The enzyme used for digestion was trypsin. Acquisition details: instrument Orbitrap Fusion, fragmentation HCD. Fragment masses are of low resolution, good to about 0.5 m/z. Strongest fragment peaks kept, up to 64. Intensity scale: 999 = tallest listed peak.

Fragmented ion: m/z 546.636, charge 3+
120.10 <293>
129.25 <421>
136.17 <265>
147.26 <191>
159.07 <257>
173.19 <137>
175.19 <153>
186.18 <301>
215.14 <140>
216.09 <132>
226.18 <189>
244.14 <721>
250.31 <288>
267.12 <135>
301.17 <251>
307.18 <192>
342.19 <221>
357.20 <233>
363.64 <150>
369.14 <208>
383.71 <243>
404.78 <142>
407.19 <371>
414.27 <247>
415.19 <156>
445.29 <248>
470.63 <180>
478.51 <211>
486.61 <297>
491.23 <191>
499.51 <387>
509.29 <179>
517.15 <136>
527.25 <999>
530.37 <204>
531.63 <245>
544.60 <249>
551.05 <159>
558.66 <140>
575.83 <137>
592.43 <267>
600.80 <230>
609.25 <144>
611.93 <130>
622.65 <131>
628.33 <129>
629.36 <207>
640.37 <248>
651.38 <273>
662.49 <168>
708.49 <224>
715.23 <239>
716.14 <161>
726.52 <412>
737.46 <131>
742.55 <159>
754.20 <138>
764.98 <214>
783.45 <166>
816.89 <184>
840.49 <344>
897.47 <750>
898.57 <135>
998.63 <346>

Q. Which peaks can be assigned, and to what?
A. 147.26 is y1 +K | 244.14 is y2 +P | 407.19 is y3 +Y | 783.45 is y6 +YNV | 840.49 is y7 +G | 897.47 is y8 +G | 998.63 is y9 +T | 499.51 is y9^2 | 186.18 is b2 +GK | 301.17 is b3 +D | 414.27 is b4 +L | 527.25 is b5 +I | 640.37 is b6 +I | 226.18 is y2-H2O | 509.29 is b5-H2O | 737.46 is b14-H2O^2 | 136.17 is immonium Y | 898.57 is y8 isotope

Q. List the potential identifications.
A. GKDLIITGGYNVYPK (99%)

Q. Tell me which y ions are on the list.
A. y1, y2, y3, y6, y7, y8 and y9.